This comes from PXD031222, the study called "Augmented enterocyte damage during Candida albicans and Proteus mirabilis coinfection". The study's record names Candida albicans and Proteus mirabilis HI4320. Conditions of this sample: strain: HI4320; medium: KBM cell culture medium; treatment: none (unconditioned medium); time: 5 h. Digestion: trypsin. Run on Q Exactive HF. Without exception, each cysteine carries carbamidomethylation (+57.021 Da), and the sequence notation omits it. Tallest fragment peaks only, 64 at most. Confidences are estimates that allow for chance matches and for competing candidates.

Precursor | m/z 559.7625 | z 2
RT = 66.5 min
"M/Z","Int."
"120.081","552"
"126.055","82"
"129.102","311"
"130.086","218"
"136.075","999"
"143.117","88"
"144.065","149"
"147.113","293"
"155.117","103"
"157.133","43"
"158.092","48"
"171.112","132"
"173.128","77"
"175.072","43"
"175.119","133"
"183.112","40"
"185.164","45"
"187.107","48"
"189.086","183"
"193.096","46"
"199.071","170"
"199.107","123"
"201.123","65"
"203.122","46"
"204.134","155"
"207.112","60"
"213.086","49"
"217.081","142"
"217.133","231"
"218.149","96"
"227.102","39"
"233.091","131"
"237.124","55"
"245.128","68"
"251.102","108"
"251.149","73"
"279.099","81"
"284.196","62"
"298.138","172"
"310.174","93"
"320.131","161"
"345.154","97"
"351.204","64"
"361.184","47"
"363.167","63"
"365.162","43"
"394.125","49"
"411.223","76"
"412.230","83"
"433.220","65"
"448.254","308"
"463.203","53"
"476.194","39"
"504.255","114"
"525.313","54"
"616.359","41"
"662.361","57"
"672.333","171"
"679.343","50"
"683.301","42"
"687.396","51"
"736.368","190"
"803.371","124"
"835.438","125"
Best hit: DTVMGGFTYK, probability 0.99
Formula: C50H75N11O16S
Share of listed intensity explained: 48%
Observed mass: 1117.510 Da
Labelled peaks: 120.081 -> F immonium | 129.102 -> y1-H2O+ | 130.086 -> y1-NH3+ | 136.075 -> Y immonium | 147.113 -> y1+ | 173.128 -> internal-TV-CO | 183.112 -> internal-TV-H2O | 189.086 -> a2+ | 199.071 -> b2-H2O+ | 201.123 -> internal-TV | 217.081 -> b2+ | 298.138 -> b3-H2O+ | 310.174 -> y2+ | 363.167 -> internal-GGFT | 411.223 -> y3+ | 672.333 -> y6+ | 803.371 -> y7+